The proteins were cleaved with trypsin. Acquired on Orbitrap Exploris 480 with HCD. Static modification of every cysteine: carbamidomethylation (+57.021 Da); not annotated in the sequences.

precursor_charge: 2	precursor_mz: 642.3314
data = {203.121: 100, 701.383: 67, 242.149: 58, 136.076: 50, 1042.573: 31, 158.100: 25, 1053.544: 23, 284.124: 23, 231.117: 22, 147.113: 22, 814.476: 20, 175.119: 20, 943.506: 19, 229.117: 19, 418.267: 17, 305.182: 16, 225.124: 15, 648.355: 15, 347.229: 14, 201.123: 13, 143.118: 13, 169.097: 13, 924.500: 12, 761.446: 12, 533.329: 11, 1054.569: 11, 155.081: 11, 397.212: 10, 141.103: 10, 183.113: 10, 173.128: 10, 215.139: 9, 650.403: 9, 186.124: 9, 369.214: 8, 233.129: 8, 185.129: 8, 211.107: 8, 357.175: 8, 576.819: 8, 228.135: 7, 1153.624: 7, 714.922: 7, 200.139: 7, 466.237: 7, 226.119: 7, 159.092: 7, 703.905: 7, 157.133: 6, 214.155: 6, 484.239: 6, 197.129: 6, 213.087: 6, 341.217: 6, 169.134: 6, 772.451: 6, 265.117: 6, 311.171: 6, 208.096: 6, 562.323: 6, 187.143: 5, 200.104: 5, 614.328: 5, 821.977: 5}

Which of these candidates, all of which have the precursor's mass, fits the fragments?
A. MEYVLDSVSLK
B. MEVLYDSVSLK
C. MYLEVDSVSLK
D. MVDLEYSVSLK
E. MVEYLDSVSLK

E fits best.

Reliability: 0.99
Interpreted peaks:
Imm-Y	136.08
y1	147.11
a2	203.12
b2	231.12
y3	347.23
y5	533.33
y10²⁺	576.82
y6	648.36
y7	761.45
y8	924.50
y9	1053.54
Looks chimeric with: IQVELPADISAK, charge 2, m/z 642.36; its peaks: b2 242.15, y3 305.18, b3 341.22, y4 418.27, y7 701.38, y9 943.51, y10 1042.57